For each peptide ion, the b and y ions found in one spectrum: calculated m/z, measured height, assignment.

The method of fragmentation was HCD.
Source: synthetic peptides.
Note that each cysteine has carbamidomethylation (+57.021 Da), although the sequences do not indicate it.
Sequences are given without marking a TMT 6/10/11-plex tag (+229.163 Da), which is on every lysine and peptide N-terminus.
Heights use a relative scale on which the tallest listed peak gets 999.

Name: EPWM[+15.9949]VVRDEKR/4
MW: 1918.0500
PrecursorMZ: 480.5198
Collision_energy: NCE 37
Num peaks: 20
175.119 350 y1
266.692 909 y2++
331.213 999 y3++
344.543 20 y6+++
359.213 679 b1
377.566 70 y7+++
388.727 100 y4++
456.266 360 b2
466.777 20 y5++
516.312 90 y6++
520.955 120 y10+++
532.377 40 y2
565.846 120 y7++
582.320 60 b10+++
629.826 150 b8++
642.345 280 b3
694.348 50 b9++
780.930 30 y10++
789.380 40 b4
888.449 20 b5

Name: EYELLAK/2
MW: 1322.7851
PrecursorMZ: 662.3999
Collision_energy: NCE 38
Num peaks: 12
359.213 939 b1
376.276 859 y1
447.313 799 y2
522.276 320 b2
560.397 559 y3
651.319 999 b3
673.481 430 y4
764.403 749 b4
802.524 220 y5
877.487 490 b5
948.524 260 b6
965.587 330 y6

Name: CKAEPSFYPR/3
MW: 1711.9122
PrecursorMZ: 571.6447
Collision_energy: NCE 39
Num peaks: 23
175.119 300 y1
272.172 260 y2
374.233 190 b2++
383.698 30 y6++
390.201 150 b1
409.752 200 b3++
435.235 80 y3
474.273 999 b4++
522.799 90 b5++
566.315 799 b6++
582.303 60 y4
639.849 460 b7++
662.367 120 y9++
669.336 70 y5
721.381 150 b8++
747.459 20 b2
766.388 569 y6
769.908 80 b9++
895.431 40 y7
947.538 40 b4
966.468 70 y8
1131.623 10 b6
1278.692 10 b7